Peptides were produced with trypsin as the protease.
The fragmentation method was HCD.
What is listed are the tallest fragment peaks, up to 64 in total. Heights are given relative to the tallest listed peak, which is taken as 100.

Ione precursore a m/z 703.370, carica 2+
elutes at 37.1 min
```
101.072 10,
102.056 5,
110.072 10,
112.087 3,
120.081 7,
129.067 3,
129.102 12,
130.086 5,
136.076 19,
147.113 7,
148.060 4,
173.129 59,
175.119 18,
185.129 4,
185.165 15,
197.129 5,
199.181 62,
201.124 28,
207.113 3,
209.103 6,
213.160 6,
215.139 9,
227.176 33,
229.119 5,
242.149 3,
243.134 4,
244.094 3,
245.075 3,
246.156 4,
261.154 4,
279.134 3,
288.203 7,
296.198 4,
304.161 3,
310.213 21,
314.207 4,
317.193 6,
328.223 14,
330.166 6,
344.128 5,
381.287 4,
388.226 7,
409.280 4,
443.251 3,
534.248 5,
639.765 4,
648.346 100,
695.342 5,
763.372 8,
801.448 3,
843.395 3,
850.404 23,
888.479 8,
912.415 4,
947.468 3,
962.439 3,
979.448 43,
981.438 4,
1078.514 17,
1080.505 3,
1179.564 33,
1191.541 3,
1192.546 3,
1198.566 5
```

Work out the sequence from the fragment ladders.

With m/z 703.370 and charge 2+, the precursor has a neutral mass of 1404.725 Da.

In the y series, reading runs from the C-terminus and begins at water plus a proton (19.018):
y1 175.119: +156.101 = R
y2 246.156: +71.037 = A
y3 317.193: +71.037 = A
y4 388.226: +71.033 = A
y6 648.346: +260.120 = possibly L/I + M(+15.99), or P + Y (order not shown)
y7 763.372: +115.026 = D
y8 850.404: +87.032 = S
y9 979.448: +129.044 = E
y10 1078.514: +99.066 = V
y11 1179.564: +101.050 = T
Taking the last y ion from MH+ leaves 226.17 = a gap consistent with L/I + L/I

Reading from the N-terminal end, the b series starts at a proton (1.007):
b2 227.176: +226.169 = a gap consistent with L/I + L/I
b3 328.223: +101.047 = T

Result: <226.169>TVESD<260.120>AAAR, incomplete where a mass is shown.

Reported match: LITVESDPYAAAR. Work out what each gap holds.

The gap of 226.169 is LI, calculated 226.168.
The gap of 260.120 is PY, calculated 260.116.
Its calculated mass is 1404.725 Da, and the precursor gives 1404.725.

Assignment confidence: 99%
Peak assignments:
mz,ion
648.346,y6
199.181,a2
173.129,int(TV-CO)
979.448,y9
227.176,b2
1179.564,y11
201.124,int(TV)
850.404,y8
310.213,b3-H2O
136.076,imm(Y)
175.119,y1
1078.514,y10
328.223,b3
215.139,int(IT)
763.372,y7
388.226,y4
317.193,y3
330.166,int(TVE)
229.119,int(VE)
197.129,int(IT-H2O)
102.056,imm(E)
409.280,b4-H2O
246.156,y2
296.198,int(ITV-H2O)
314.207,int(ITV)
112.087,imm(R-NH3)
443.251,int(ITVE)